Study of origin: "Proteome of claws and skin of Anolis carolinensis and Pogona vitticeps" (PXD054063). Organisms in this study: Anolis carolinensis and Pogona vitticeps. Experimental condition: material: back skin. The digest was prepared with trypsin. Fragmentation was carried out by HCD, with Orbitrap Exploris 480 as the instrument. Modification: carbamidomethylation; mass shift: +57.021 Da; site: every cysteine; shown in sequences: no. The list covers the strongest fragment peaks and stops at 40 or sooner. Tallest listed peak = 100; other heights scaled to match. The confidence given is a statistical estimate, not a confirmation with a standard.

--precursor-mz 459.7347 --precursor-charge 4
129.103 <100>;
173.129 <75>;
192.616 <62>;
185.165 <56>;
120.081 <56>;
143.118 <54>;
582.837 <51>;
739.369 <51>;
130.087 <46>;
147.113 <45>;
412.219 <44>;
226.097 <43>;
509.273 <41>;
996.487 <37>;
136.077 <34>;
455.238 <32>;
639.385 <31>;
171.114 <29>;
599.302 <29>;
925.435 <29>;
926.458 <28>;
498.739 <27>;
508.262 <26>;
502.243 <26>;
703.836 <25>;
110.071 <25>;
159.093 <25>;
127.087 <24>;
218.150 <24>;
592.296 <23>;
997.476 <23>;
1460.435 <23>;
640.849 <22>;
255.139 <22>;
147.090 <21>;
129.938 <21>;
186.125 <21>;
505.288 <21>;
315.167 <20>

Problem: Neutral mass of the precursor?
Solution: 1834.910 Da. Working: subtract the proton mass 1.00728 from the m/z, then multiply by 4.

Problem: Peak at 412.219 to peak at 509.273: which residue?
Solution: The two peaks differ by 97.054; this matches proline (P), residue mass 97.053.

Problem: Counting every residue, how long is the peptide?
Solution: 17 residues in total.

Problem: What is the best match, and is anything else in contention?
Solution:
- VAGSPPMTVAWFHNGHK: firm, 99%

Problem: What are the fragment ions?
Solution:
110.071  imm. H
120.081  imm. F
129.103  y1-H2O
130.087  y1-NH3
143.118  a2
147.113  y1
159.093  imm. W
171.114  b2
315.167  b4
412.219  b5
455.238  y4
498.739  y8++
509.273  b6
592.296  y5
703.836  y12-H2O++
739.369  y6
925.435  y7
996.487  y8